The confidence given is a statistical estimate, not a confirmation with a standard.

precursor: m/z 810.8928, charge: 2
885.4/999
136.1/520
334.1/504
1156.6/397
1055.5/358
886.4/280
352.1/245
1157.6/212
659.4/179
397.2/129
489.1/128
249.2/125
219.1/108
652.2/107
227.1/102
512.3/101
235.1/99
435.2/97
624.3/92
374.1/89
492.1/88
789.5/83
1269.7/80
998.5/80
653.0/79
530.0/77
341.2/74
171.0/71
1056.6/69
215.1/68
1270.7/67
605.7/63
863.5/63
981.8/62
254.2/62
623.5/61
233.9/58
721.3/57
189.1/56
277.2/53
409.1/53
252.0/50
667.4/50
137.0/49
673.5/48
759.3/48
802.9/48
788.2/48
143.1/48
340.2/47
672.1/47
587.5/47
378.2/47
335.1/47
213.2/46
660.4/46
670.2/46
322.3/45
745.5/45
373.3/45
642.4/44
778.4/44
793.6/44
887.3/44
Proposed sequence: STYITGIPEFDYSK (very strong)
Formula: C75H109N15O25
Precursor mass error: -0.5 ppm
From protein: NADH ubiquinone oxidoreductase 20 kDa subunit (Ccel_1686, B8I2P4)
Residues: 25-38
Species: Ruminiclostridium cellulolyticum
Interpreted peaks:
885.4 → y7
136.1 → imm Y
334.1 → b3-H2O
1156.6 → y10
1055.5 → y9
886.4 → y7 M+1
352.1 → b3
1157.6 → y10 M+1
659.4 → y5
397.2 → y3
512.3 → y4
1269.7 → y11
998.5 → y8
171.0 → b2-H2O
1056.6 → y9 M+1
1270.7 → y11 M+1
189.1 → b2
660.4 → y5 M+1

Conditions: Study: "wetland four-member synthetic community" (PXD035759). Sample details: organism: Ruminiclostridium cellulolyticum + Desulfovibrio vulgaris + Methanospirillum hungatei + Methanosaeta concilii; strain: H10 + Hildenborough + JF-1 + GP6; material: cells (quad-culture cell pellet); medium: modified VM medium with 10 g/L cellulose. The enzyme used for digestion was trypsin. Fragmentation by HCD; spectra measured on LTQ Orbitrap Elite. Low-resolution MS/MS; allow 0.5 m/z on fragment masses.